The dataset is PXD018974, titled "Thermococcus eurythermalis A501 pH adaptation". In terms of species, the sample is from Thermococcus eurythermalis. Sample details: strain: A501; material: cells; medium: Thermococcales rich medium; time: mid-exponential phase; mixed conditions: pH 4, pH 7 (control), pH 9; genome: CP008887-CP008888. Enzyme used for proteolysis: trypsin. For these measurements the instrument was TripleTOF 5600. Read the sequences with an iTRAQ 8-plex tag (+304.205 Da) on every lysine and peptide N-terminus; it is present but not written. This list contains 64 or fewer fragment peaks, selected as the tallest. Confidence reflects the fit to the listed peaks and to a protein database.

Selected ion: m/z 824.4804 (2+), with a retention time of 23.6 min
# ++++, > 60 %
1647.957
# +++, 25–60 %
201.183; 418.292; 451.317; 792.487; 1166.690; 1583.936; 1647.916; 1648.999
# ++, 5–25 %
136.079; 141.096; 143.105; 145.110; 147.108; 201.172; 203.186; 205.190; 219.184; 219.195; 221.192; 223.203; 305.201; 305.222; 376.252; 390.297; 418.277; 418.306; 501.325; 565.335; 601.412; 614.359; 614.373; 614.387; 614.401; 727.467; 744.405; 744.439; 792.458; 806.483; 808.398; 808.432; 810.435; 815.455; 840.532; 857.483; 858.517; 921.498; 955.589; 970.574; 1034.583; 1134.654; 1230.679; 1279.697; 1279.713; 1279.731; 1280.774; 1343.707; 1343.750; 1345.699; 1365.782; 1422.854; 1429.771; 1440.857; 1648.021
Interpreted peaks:
451.317 y1 +K
614.387 y2 +Y
727.467 y3 +I
840.532 y4 +I
955.589 y5 +D
1230.679 y7 +M(ox)Q
418.292 b1 +I
565.335 b2 +M(ox)
808.432 b4 +QD
921.498 b5 +I
1034.583 b6 +I
1166.690 y7-CH4SO
390.297 a1
792.487 precursor-CH4SO++
815.455 precursor-H2O++
1647.957 precursor
Proposed peptide: IM(ox)QDIIYK (confident)
PTMs: oxidation on M2
Molecular formula: C61[13C]14H126N16[15N]2O20S
Theoretical neutral mass: 1646.9527 Da
Precursor mass error: -3.9 ppm
Explained intensity: 34%
Bonds covered: 7 of 7
From protein: Small ribosomal subunit protein eS1 (rps3ae, A0A097QVS8)
Position in protein: 144-151
Stretches of unproven order: none